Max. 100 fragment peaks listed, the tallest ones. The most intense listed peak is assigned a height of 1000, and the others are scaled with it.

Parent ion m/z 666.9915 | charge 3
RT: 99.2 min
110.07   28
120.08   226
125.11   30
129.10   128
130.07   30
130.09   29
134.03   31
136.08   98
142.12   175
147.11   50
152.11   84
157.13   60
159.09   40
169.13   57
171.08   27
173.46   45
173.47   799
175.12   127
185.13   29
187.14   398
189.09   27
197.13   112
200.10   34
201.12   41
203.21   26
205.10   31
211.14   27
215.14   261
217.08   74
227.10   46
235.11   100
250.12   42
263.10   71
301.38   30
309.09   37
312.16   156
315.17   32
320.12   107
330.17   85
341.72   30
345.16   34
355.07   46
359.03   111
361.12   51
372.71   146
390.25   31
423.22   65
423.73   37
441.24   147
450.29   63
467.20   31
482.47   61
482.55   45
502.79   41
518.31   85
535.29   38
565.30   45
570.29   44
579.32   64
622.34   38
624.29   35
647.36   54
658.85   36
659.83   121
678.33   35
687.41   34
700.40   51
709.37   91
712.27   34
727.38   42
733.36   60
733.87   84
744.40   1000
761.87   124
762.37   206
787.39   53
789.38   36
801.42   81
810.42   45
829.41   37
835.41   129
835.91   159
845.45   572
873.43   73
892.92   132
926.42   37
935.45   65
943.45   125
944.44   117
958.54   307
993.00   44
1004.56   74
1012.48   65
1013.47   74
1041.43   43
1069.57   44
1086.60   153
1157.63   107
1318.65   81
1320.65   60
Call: LTDFGFC[+58.0055]AQITPEQSKR
Conf.: 99%
Mods: carboxymethylation on C7; Error: +0.5 ppm; Intensity explained: 61%; Bonds covered: 15 of 16; Neutral mass: 1997.953 Da
Peak annotations:
175.12	y1
390.25	y3
518.31	y4
647.36	y5
744.40	y6
372.71	y6^2
845.45	y7
958.54	y8
1086.60	y9
1157.63	y10
579.32	y10^2
1318.65	y11
659.83	y11^2
733.36	y12^2
761.87	y13^2
835.41	y14^2
892.92	y15^2
943.45	y16^2
215.14	b2
330.17	b3
1041.43	b9
315.17	y5-18^2
727.38	y6-17
1069.57	y9-17
535.29	y9-17^2
197.13	b2-18
312.16	b3-18
187.14	a2
189.09	int. TD-28
200.10	int. AQ
205.10	int. FG
217.08	int. TD
227.10	int. PE
235.11	int. DF-28
263.10	int. DF
309.09	int. FC[+58.0055]
320.12	int. DFG
361.12	int. C[+58.0055]AQ
441.24	int. ITPE
467.20	int. DFGF
570.29	int. PEQSK
120.08	imm. F
762.37	y13^2+i
835.91	y14^2+i

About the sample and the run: Biological source: Homo sapiens. Conditions of this sample: material: immortalized podocytes, streptavidin pulldown; treatment: BioID bait Cdc42; genotype: wild type. Protease: trypsin. Which instrument? Orbitrap Fusion.